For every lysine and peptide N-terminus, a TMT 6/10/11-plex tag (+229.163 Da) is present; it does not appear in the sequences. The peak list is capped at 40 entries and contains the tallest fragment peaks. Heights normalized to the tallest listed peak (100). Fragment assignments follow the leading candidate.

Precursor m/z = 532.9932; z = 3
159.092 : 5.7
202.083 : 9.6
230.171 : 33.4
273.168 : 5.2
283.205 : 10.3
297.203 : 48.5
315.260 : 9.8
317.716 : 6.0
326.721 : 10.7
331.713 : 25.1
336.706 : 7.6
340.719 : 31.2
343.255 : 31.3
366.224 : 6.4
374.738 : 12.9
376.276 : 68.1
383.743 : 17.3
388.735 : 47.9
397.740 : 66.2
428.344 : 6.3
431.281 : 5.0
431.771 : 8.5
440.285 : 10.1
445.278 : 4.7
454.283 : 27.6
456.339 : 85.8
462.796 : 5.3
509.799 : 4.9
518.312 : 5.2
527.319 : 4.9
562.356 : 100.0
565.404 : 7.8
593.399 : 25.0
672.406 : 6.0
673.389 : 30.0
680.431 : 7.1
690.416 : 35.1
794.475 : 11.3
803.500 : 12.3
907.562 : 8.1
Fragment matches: [(159.092, "imm W"), (202.083, "int(SN)"), (230.171, "tag ion"), (273.168, "y2-NH3++"), (297.203, "b3++"), (315.260, "a1"), (331.713, "b4-H2O++"), (340.719, "b4++"), (343.255, "b1"), (376.276, "y1"), (388.735, "b5-H2O++"), (397.740, "b5++"), (428.344, "a2"), (445.278, "b6-H2O++"), (454.283, "b6++"), (456.339, "b2"), (509.799, "b7-NH3++"), (518.312, "b7++"), (527.319, "p-NH3+++"), (562.356, "y2"), (565.404, "a3"), (593.399, "b3"), (672.406, "y3-H2O"), (673.389, "y3-NH3"), (680.431, "b4"), (690.416, "y3"), (794.475, "b5"), (803.500, "y4"), (907.562, "b6")]
Leading candidate: IIHSNLQWK
Confidence in the match: 0.99
Elemental formula: C69[13C]8H123N17[15N]2O17; Monoisotopic mass: 1595.9553 Da; Error: +1.5 ppm; Explained intensity: 88%; Backbone bonds with an ion: 8 of 8; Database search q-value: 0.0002; Protein's organism: Drosophila melanogaster; Measured neutral mass: 1595.958 Da; Order not shown by the fragments: none

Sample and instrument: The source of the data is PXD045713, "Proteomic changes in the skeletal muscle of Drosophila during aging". Source species: Drosophila melanogaster. Recorded for this sample: run type: fraction series; strain: w1118; material: thorax (skeletal muscle), male; mixed conditions: age 1 week and 8 weeks; fraction: 14. Enzymatic digestion was performed using trypsin. Measured on Orbitrap Fusion (HCD).